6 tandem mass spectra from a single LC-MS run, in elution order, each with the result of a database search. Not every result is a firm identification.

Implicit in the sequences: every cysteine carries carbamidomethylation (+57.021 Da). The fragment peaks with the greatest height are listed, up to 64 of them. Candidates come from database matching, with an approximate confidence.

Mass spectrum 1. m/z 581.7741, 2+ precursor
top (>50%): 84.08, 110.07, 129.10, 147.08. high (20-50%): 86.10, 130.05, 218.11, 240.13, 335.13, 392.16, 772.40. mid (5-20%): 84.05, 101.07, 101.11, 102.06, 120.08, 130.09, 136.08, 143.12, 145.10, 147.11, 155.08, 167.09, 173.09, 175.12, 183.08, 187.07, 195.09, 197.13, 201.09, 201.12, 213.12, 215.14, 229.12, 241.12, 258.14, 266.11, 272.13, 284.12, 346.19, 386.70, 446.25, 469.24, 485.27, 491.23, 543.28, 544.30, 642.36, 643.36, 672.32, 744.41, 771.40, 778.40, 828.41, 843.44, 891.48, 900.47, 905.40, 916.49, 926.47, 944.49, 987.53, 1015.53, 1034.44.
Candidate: KEGEVEVGH(+15.99)Y (leaning)
Peak assignments:
84.05: E-H2O immonium
84.08: K-NH3 immonium
101.11: a1
102.06: E immonium
110.07: H immonium
136.08: Y immonium
240.13: b2-H2O
241.12: b2-NH3
258.14: b2
335.13: y2
392.16: y3
491.23: y4
543.28: b5
672.32: b6
771.40: b7
828.41: b8
905.40: y8
1034.44: y9

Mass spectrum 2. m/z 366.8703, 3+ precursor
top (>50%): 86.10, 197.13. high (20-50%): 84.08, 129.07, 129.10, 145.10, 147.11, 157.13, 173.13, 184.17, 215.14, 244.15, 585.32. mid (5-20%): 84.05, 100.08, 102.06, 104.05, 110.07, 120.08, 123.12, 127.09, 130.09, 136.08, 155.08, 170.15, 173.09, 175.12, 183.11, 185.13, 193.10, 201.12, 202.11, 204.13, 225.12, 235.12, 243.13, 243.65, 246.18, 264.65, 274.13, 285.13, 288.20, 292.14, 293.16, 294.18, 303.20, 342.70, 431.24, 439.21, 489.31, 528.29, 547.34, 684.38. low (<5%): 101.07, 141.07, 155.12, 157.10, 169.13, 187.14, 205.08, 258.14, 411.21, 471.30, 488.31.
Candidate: EIATVGPHFK (confident)
Molecular formula: C51H79N13O14; Intensity explained: 46%; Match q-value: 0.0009
Peak assignments:
84.05: E-H2O immonium
84.08: K-NH3 immonium
86.10: L/I immonium
102.06: a1
110.07: H immonium
120.08: F immonium
129.10: y1-H2O
130.09: y1-NH3
147.11: y1
215.14: a2
225.12: b2-H2O
243.13: b2
258.14: int(TVG)
264.65: y4++
292.14: int(GPH)
293.16: y5++
294.18: y2
342.70: y6++
431.24: y3
439.21: int(GPHF)
528.29: y4
585.32: y5
684.38: y6

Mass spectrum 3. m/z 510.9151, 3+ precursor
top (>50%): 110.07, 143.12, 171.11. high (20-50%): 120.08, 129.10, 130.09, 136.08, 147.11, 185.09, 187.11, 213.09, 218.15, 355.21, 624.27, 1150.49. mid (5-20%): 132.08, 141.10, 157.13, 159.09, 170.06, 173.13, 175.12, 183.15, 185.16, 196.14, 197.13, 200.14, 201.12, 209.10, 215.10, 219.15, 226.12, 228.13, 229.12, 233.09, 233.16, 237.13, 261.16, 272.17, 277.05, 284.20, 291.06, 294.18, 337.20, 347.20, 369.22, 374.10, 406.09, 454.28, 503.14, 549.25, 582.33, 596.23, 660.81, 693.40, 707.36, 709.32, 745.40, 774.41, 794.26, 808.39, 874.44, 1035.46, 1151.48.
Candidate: not identified

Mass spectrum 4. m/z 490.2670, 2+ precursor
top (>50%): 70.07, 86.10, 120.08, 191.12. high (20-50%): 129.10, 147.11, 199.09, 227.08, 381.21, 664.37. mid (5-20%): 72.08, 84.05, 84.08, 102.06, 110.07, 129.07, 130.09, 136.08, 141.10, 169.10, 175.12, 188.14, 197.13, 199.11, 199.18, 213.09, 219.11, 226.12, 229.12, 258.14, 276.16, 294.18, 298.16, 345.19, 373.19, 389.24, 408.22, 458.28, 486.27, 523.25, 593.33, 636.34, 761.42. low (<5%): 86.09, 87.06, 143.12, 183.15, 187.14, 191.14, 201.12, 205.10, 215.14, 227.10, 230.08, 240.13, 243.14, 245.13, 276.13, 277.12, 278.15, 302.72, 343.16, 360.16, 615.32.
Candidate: AFPAGFLEK (confident)
Molecular formula: C48H70N10O12; Intensity explained: 74%; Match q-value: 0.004
Peak assignments:
70.07: P immonium
84.05: E-H2O immonium
84.08: K-NH3 immonium
86.10: L/I immonium
102.06: E immonium
120.08: F immonium
129.07: int(AG)
129.10: y1-H2O
130.09: y1-NH3
141.10: int(PA-CO)
147.11: y1
169.10: int(PA)
191.12: a2
205.10: int(GF)
215.14: int(LE-CO)
219.11: b2
226.12: int(PAG)
243.14: int(LE)
245.13: int(FP)
258.14: y2-H2O
276.16: y2
298.16: b3-H2O
373.19: int(FPAG)
381.21: y7++
389.24: y3
486.27: int(PAGFL)
593.33: y5
615.32: int(PAGFLE)
664.37: y6
761.42: y7

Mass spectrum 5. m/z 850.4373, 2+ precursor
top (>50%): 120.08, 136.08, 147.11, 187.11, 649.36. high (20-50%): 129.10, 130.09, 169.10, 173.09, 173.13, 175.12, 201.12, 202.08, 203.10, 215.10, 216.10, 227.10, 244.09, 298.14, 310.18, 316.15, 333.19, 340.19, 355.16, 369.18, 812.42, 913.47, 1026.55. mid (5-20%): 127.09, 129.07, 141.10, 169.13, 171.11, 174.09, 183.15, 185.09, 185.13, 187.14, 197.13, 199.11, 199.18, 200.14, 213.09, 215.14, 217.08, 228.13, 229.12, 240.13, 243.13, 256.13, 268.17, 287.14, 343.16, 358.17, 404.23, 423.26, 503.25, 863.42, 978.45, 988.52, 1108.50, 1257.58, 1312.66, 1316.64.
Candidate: DVTATNALTYPELYK picked at isotope +1 (confident)
Molecular formula: C77H119N17O26; Intensity explained: 62%; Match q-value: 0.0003
Peak assignments:
129.10: y1-H2O
130.09: y1-NH3
136.08: Y immonium
147.11: y1
173.09: int(TA)
173.13: int(VT-CO)
185.13: int(AL)
187.11: a2
187.14: int(LT-CO)
197.13: int(LT-H2O)
199.11: int(PE-CO)
201.12: int(VT)
215.10: b2
215.14: int(LT)
216.10: int(TN)
227.10: int(PE)
243.13: int(EL)
287.14: int(ATN)
298.14: b3-H2O
310.18: y2
316.15: b3
340.19: int(PEL)
358.17: int(ATNA)
369.18: b4-H2O
423.26: y3
503.25: int(YPEL)
649.36: y5
812.42: y6
913.47: y7
1026.55: y8
1312.66: y11

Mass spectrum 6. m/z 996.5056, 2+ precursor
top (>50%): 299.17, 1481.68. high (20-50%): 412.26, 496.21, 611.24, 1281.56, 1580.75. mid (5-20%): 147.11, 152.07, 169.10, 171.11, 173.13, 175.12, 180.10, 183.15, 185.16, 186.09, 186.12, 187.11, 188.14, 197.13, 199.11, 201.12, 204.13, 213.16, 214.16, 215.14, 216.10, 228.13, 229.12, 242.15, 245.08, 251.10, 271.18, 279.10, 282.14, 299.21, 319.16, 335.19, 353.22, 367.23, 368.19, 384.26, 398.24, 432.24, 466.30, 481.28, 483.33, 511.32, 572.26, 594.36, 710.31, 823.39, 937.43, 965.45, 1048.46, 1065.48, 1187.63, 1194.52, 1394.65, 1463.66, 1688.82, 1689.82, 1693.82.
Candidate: none found

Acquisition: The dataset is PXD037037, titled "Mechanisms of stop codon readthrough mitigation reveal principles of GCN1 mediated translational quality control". Species listed for the study: Caenorhabditis elegans and Homo sapiens. The proteins were cleaved with trypsin. Instrument = Q Exactive HF; fragmentation = HCD.